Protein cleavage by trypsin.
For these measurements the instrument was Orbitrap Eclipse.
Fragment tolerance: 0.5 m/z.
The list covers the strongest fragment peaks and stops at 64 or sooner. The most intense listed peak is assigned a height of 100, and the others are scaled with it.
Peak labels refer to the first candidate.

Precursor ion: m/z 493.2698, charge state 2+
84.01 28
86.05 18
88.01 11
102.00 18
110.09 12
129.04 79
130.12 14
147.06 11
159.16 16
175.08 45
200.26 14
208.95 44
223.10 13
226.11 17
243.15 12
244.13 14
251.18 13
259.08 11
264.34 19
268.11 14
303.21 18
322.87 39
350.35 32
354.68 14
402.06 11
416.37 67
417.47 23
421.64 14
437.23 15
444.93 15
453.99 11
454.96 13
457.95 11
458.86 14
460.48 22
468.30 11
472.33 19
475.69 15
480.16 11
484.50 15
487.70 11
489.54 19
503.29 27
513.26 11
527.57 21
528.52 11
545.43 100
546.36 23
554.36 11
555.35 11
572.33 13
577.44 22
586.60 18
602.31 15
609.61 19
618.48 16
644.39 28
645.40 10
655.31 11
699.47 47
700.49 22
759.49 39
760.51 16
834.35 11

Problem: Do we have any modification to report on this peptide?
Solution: No, nothing to report.

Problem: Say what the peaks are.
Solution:
| m/z | ion |
|---|---|
| 147.06 | y(1) +K |
| 416.37 | y(4) +PAT |
| 503.29 | y(5) +S |
| 602.31 | y(6) +V |
| 699.47 | y(7) +P |
| 350.35 | y(7)²⁺ |
| 457.95 | y(10)²⁺ +GAS |
| 129.04 | b(2) +AG |
| 200.26 | b(3) +A |
| 259.08 | a(4) |
| 484.50 | p-H2O²⁺ |
| 417.47 | y(4) iso1 |
| 700.49 | y(7) iso1 |

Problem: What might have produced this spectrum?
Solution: AGASPVSPATK
Certainty: confident, 99%

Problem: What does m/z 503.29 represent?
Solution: m/z 503.29 is identified as y(5), representing the last 5 residues (SPATK), charge 1+.

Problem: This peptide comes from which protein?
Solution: MIF4G domain-containing protein (TGME49_269180, S8GIM9), residues 1000 to 1010.

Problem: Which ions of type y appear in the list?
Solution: y1, y4, y5, y6, y7 and y10.

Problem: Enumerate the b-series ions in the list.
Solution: b2 and b3.